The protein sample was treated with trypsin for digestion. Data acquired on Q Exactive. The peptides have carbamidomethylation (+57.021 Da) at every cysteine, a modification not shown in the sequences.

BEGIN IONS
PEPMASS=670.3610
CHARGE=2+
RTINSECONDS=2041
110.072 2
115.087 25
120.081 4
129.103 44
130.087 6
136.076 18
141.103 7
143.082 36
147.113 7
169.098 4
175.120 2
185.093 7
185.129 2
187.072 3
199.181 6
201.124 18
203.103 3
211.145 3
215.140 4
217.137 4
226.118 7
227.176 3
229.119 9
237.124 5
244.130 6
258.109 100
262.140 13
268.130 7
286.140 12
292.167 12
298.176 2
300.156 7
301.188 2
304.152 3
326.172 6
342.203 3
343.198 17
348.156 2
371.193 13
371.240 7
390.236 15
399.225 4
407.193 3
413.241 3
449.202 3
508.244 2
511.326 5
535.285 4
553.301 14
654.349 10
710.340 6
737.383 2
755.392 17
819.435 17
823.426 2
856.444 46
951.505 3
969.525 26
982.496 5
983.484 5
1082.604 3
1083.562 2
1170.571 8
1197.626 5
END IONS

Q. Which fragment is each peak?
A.
- a2, 115.087
- y1-H2O, 129.103
- y1-NH3, 130.087
- Imm-Y, 136.076
- b2, 143.082
- y1, 147.113
- int(TT-H2O), 185.093
- int(AD), 187.072
- int(LL-CO), 199.181
- int(DL-CO), 201.124
- int(TT), 203.103
- int(LT), 215.140
- int(LL), 227.176
- int(DL), 229.119
- y2-H2O, 244.130
- b3, 258.109
- y2, 262.140
- int(TTT-H2O), 286.140
- int(YK), 292.167
- int(ADL), 300.156
- int(TTT), 304.152
- int(DLL), 342.203
- a4, 343.198
- b4, 371.193
- y3, 390.236
- int(YKD), 407.193
- int(ADLL), 413.241
- int(TYKD), 508.244
- y4-H2O, 535.285
- y4, 553.301
- y5, 654.349
- y6-H2O, 737.383
- y6, 755.392
- y7, 856.444
- y8, 969.525
- y9, 1082.604
- y10, 1197.626

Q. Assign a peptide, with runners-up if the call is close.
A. AADLLTTTYKDK (0.99)

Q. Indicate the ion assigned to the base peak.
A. The peak at m/z 258.109 comes from b3, that is, the first 3 residues (AAD), charge 1+.

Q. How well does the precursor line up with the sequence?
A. We calculate m/z 670.3588, so the error is +3.2 ppm.